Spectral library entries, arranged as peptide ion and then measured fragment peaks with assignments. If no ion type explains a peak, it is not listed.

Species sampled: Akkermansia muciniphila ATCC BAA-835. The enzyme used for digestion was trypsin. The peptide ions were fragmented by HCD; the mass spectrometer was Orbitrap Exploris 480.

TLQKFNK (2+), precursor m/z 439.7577
    101.071 = 13 imm(Q)
    120.081 = 7 imm(F)
    129.102 = 20 y1-H2O
    130.086 = 8 y1-NH3
    147.113 = 9 y1
    187.144 = 100 a2
    215.139 = 14 b2
    261.155 = 8 y2
    343.200 = 4 b3
    389.237 = 13 y6 2+
    404.228 = 7 QKF internal
    408.224 = 19 y3
    431.240 = 6 p-NH3 2+
    536.318 = 14 y4
    647.355 = 30 y5-NH3
    664.378 = 42 y5
    777.464 = 7 y6
Reliability: high

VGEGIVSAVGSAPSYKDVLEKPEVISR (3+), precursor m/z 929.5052
    129.102 = 8 a2
    157.097 = 7 b2
    244.093 = 12 GEG internal
    270.181 = 6 GIV internal
    286.140 = 7 b3
    343.161 = 21 b4
    428.251 = 45 a5
    438.235 = 7 b5-H2O
    456.245 = 30 b5
    476.249 = 4 PSYK internal
    527.320 = 16 a6
    537.303 = 5 b6-H2O
    555.314 = 11 b6
    695.372 = 7 b8-H2O
    700.399 = 32 y6
    713.384 = 11 b8
    812.450 = 5 b9
    828.494 = 14 y7
    880.487 = 25 y15 2+
    880.985 = 40 y15 2+ iso1
    916.001 = 9 y16 2+
    916.504 = 17 y16 2+ iso1
    923.832 = 5 p-NH3 3+
    957.536 = 10 y8
    959.521 = 10 y17 2+
    960.020 = 20 y17 2+ iso1
    979.523 = 4 y18-NH3 2+
    988.033 = 45 y18 2+
    988.530 = 100 y18 2+ iso1
    1037.573 = 27 y19 2+
    1038.066 = 63 y19 2+ iso1
    1070.621 = 10 y9
    1157.628 = 7 y22-NH3 2+
    1166.143 = 27 y22 2+
    1169.690 = 6 y10
    1284.716 = 8 y11
Reliability: high

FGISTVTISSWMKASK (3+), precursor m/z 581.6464
    120.081 = 100 imm(F)
    129.102 = 8 y1-H2O
    130.087 = 3 y1-NH3
    143.118 = 9 GI-CO internal
    147.113 = 5 y1
    159.092 = 4 imm(W)
    161.093 = 3 ST-CO internal
    171.077 = 4 ST-H2O internal
    171.113 = 4 GI internal
    173.128 = 12 IS-CO internal
    177.102 = 12 a2
    183.113 = 3 IS-H2O internal
    187.144 = 10 TI-CO internal
    189.087 = 8 ST internal
    201.123 = 13 IS internal
    205.097 = 27 b2
    215.139 = 3 TI internal
    234.145 = 6 y2
    258.145 = 3 GIS internal
    260.144 = 3 MK internal
    274.120 = 3 SW internal
    284.160 = 8 IST-H2O internal
    288.158 = 3 y3-NH3
    302.171 = 7 IST internal
    305.183 = 10 y3
    318.181 = 5 b3
    361.151 = 3 SSW internal
    389.202 = 10 STVT internal
    419.215 = 3 y7 2+
    433.277 = 12 y4
    462.736 = 5 y8 2+
    519.273 = 5 y9 2+
    564.316 = 12 y5
    569.800 = 15 y10 2+
    619.336 = 9 y11 2+
    660.857 = 3 y12-H2O 2+
    669.857 = 6 y12 2+
    670.362 = 8 y12 2+ iso1
    688.369 = 2 b7-H2O
    704.369 = 4 y13-H2O 2+
    713.375 = 23 y13 2+
    750.402 = 10 y6
    769.919 = 4 y14 2+
    770.415 = 4 y14 2+ iso1
    798.432 = 8 y15 2+
    837.429 = 17 y7
    924.460 = 58 y8
    1037.546 = 22 y9
    1138.594 = 39 y10
    1237.661 = 8 y11
Reliability: high